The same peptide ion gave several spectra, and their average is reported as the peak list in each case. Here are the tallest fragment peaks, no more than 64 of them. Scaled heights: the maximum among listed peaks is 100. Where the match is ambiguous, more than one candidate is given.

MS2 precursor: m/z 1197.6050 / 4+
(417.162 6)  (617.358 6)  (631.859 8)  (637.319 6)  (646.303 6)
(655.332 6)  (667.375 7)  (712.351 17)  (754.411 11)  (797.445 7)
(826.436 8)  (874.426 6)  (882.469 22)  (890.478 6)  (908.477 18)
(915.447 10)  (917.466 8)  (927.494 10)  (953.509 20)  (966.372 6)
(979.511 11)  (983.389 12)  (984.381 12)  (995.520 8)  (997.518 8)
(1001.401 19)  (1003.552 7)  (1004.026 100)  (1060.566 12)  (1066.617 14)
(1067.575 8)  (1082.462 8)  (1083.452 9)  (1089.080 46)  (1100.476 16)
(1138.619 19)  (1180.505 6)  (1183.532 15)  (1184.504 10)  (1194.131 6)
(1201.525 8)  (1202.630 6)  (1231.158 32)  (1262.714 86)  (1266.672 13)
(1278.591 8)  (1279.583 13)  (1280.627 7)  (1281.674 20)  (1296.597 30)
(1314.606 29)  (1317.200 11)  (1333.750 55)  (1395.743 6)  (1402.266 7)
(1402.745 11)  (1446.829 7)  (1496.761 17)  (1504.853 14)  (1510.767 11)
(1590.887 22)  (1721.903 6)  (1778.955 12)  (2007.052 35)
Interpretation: VSFSYDGNMVTLP(ox)VEISEGLTAGQVGLPMGMSGIAPVLAGAHLEDLK
Confidence in the match: 0.99
Alternatives: none found
Mods: oxidation on P13 | Monoisotopic mass: 4786.3908 Da | Share of listed intensity explained: 72% | Cleavages seen: 23 of 46
Marked peaks: 617.358 -> y5, 754.411 -> y6, 882.469 -> y8, 953.509 -> y9, 1262.714 -> y12, 631.859 -> y12++, 1333.750 -> y13, 667.375 -> y13++, 1446.829 -> y14, 1590.887 -> y16, 1721.903 -> y17, 1778.955 -> y18, 2007.052 -> y20, 1004.026 -> y20++, 1060.566 -> y21++, 1089.080 -> y22++, 1138.619 -> y23++, 1202.630 -> y24++, 1231.158 -> y25++, 1266.672 -> y26++, 1317.200 -> y27++, 1402.266 -> y29++, 1001.401 -> b9, 1100.476 -> b10, 1201.525 -> b11, 1314.606 -> b12, 995.520 -> y20-NH3++, 1194.131 -> y24-NH3++, 983.389 -> b9-H2O, 984.381 -> b9-NH3, 1082.462 -> b10-H2O, 1083.452 -> b10-NH3, 1184.504 -> b11-NH3, 1296.597 -> b12-H2O, 417.162 -> internal-PMGM, 1402.745 -> y29++ isotope

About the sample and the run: Organism of origin: Escherichia coli. These are HCD spectra.